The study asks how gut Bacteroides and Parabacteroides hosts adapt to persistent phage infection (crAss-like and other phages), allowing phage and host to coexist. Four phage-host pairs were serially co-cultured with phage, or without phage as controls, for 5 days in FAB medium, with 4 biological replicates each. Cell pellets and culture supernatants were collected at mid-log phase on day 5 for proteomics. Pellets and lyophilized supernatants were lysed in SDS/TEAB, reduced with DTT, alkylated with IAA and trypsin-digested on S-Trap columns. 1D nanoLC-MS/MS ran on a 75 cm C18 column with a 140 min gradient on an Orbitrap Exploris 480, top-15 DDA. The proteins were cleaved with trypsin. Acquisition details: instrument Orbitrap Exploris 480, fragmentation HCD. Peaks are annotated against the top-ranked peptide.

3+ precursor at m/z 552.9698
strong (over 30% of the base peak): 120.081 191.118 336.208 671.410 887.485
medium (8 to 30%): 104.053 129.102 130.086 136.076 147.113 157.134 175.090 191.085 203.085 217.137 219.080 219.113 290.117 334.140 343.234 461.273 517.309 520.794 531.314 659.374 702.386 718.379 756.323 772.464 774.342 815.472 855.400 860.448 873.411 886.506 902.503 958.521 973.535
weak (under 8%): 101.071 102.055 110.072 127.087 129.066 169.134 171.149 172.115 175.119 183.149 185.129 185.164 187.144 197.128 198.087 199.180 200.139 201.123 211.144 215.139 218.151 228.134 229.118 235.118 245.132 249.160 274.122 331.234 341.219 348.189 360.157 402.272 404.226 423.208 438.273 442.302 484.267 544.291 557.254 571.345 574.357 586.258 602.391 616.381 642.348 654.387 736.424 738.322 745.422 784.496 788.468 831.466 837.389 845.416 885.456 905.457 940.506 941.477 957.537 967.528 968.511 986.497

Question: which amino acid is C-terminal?
Lysine [K].

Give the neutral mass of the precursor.
1655.888 Da, which is the difference m/z − 1.00728 multiplied by 3.

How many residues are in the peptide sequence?
The peptide is 15 residues long.

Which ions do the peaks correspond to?
110.072 = Imm-H; 129.102 = y1-H2O; 130.086 = y1-NH3; 136.076 = Imm-Y; 147.113 = y1; 336.208 = y6++; 341.219 = internal LLN; 348.189 = y3; 438.273 = internal PLLN; 461.273 = y4; 574.357 = y5; 586.258 = b5; 654.387 = y6-NH3; 671.410 = y6; 774.342 = b7; 784.496 = y7; 845.416 = a8; 855.400 = b8-H2O; 873.411 = b8; 986.497 = b9

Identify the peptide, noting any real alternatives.
TSPHYSTVIPLLNSK
Confidence in the match: high, 99%
Further peaks fit a co-eluting peptide: MAALM[+15.9949]EVPVK/2 at m/z 552.79, with 203.085 = b2; 274.122 = b3; 343.234 = y3; 442.302 = y4; 571.345 = y5; 718.379 = y6; 831.466 = y7; 902.503 = y8; 973.535 = y9